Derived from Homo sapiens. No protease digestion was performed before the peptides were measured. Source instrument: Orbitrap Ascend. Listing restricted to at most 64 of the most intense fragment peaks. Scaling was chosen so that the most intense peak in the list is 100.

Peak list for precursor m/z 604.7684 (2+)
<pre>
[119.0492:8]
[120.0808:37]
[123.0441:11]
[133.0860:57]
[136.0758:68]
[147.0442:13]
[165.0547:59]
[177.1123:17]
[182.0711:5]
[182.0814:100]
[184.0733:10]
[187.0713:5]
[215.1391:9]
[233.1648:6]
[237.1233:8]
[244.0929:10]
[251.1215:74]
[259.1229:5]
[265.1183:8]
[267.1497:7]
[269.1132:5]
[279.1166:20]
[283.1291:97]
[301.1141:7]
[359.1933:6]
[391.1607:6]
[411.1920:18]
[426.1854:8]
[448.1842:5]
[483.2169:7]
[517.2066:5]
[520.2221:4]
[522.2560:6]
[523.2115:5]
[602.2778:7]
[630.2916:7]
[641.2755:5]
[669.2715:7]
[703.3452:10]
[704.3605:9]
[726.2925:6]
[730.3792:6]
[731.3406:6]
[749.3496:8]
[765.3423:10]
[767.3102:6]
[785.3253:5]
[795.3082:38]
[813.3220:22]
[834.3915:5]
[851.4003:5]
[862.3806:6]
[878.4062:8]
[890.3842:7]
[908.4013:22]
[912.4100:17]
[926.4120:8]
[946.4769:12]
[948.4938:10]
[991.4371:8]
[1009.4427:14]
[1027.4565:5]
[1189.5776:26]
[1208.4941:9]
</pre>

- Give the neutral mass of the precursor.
  1207.522 Da, obtained as 2 × (m/z − 1.00728).

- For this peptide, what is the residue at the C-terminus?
  The residue is tyrosine (Y).

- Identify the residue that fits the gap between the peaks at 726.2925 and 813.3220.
  The separation is 87.0295, consistent with serine (S) at residue mass 87.0320.

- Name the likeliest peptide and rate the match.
  MFFGGEGSLTY (confidence 99%)

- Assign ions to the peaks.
  120.0808 -> imm. F | 136.0758 -> imm. Y | 182.0814 -> y1 | 187.0713 -> int(GE) | 215.1391 -> int(LT) | 244.0929 -> int(GGE) | 251.1215 -> a2 | 265.1183 -> y2-H2O | 279.1166 -> b2 | 283.1291 -> y2 | 301.1141 -> int(GGEG) | 359.1933 -> int(GSLT) | 391.1607 -> int(FGGE) | 426.1854 -> b3 | 522.2560 -> y5-H2O | 641.2755 -> a6 | 669.2715 -> b6 | 726.2925 -> b7 | 765.3423 -> y8-H2O | 785.3253 -> a8 | 795.3082 -> b8-H2O | 813.3220 -> b8 | 908.4013 -> b9-H2O | 912.4100 -> y9-H2O | 926.4120 -> b9 | 1009.4427 -> b10-H2O | 1027.4565 -> b10

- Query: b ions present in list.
  b2, b3, b6, b7, b8, b9 and b10.

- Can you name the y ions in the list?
  y1 and y2.

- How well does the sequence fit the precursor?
  The theoretical value, m/z 604.7683, yields a relative error of +0.2 ppm.